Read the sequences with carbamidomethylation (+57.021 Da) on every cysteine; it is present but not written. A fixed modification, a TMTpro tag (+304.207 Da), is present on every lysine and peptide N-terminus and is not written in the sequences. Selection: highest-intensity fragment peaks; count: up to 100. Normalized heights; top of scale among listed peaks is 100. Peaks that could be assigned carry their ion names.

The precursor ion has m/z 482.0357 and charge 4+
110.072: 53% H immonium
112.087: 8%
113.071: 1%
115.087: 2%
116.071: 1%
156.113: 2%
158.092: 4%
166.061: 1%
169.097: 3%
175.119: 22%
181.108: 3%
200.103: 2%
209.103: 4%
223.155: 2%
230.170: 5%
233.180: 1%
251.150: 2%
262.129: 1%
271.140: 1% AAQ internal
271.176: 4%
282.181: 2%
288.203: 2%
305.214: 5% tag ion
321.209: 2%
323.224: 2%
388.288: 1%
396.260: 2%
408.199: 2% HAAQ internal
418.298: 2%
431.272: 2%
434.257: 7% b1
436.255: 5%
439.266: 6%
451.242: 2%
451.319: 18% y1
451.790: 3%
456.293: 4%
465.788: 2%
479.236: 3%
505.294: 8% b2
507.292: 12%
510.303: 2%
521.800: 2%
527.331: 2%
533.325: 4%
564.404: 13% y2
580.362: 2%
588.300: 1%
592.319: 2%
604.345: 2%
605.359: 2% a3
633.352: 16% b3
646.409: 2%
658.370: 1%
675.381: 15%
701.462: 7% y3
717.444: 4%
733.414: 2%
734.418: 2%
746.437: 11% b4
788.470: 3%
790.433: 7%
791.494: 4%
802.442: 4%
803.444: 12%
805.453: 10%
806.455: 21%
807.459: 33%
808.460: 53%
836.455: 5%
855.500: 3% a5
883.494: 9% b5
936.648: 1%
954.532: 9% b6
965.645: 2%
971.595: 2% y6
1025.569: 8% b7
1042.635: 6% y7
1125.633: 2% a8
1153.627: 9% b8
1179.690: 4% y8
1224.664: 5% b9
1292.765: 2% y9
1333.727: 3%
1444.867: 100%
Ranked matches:
  EAQLHAAQAHLK - 99%
Modified residues: only the fixed ones
Molecular formula: C73[13C]14H143N21[15N]4O23
Calculated monoisotopic mass: 1924.1140 Da
Precursor error: -0.1 ppm
Explained intensity: 33%

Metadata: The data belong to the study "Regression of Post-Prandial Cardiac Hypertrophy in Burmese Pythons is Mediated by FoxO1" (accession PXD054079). The sample was prepared from Python bivittatus. Recorded for this sample: material: heart ventricle tissue; mixed: pooled feeding timepoints (TMT multiplex). Proteins were digested with trypsin. Acquisition was done on Q Exactive HF-X. Fragments with a clear isotope pattern were recalculated as singly charged ions.